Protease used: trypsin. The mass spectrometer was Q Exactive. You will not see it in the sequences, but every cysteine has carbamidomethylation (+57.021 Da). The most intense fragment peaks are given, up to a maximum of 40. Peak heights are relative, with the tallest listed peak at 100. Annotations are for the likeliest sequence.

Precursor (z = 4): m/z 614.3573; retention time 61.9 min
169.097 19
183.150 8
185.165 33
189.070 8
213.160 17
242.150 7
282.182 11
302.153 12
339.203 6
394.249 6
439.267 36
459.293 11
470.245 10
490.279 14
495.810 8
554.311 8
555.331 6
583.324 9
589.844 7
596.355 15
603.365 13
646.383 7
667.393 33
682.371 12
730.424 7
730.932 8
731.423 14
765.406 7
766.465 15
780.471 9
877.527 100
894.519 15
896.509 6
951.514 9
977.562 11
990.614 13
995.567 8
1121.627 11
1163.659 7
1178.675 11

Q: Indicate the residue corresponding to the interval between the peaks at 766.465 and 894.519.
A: They sit 128.054 apart, and that matches glutamine (Q) (residue mass 128.059).

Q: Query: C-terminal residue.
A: The residue is lysine (K).

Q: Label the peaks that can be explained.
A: y4 at 459.293 | y5 +H at 596.355 | y7 +LA at 780.471 | y8 +P at 877.527 | y8++ at 439.267 | y9 +L at 990.614 | y9++ at 495.810 | y11 +GM at 1178.675 | y11++ at 589.844 | y12++ +L at 646.383 | y14++ +PA at 730.424 | y21++ at 1121.627 | b2 +VL at 213.160 | b6 at 667.393 | b7 +V at 766.465 | b8 +Q at 894.519 | b9 +T at 995.567 | b11 +PA at 1163.659 | b9-H2O at 977.562 | a2 at 185.165 | internal PA at 169.097 | internal GM at 189.070 | internal LQ at 242.150 | internal PAL at 282.182 | internal LGM at 302.153 | internal PALG at 339.203 | internal PALGM at 470.245 | internal PLAHA at 490.279 | internal PALGML at 583.324 | internal PLAHAL at 603.365 | y14++ isotope at 730.932

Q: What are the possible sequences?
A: VLFIHGVQTPALGMLPLAHALQK
Certainty: 0.99
Other candidates: none found